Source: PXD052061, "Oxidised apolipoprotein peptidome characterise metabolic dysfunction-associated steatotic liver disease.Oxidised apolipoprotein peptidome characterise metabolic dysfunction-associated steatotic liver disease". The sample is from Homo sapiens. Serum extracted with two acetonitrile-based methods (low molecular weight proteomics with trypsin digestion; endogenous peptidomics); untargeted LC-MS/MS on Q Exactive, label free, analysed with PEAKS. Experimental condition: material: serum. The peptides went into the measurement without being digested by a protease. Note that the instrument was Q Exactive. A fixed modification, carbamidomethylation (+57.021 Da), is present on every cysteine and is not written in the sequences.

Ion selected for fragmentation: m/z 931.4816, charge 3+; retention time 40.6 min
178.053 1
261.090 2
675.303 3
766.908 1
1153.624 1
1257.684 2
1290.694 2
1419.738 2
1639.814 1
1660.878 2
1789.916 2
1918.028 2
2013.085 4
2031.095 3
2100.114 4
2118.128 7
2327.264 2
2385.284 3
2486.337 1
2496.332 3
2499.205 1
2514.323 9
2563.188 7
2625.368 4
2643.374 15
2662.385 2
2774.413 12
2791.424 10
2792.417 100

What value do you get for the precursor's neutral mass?
Computed: 2791.423 Da. Method: (m/z − 1.00728) × 3.

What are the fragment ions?
675.303 y6, 1639.814 y14, 1153.624 b10, 1290.694 b11 +H, 1419.738 b12 +E, 766.908 b13^2 +L, 1660.878 b14 +Q, 1789.916 b15 +E, 1918.028 b16 +K, 2031.095 b17 +L, 2118.128 b18 +S, 2385.284 b21 +PLG, 2514.323 b22 +E, 1257.684 b22^2, 2643.374 b23 +E, 261.090 y2-18, 2013.085 b17-18, 2100.114 b18-18, 2496.332 b22-18, 2625.368 b23-18, 2486.337 a22, 2792.417 parent

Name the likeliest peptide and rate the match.
- ELQEGARQKLHELQEKLSPLGEEM: 99%

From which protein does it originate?
Apolipoprotein A-I (APOA1, P02647), residues 149 to 172.

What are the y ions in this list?
y6 and y14.

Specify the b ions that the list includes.
b10, b11, b12, b13, b14, b15, b16, b17, b18, b21, b22 and b23.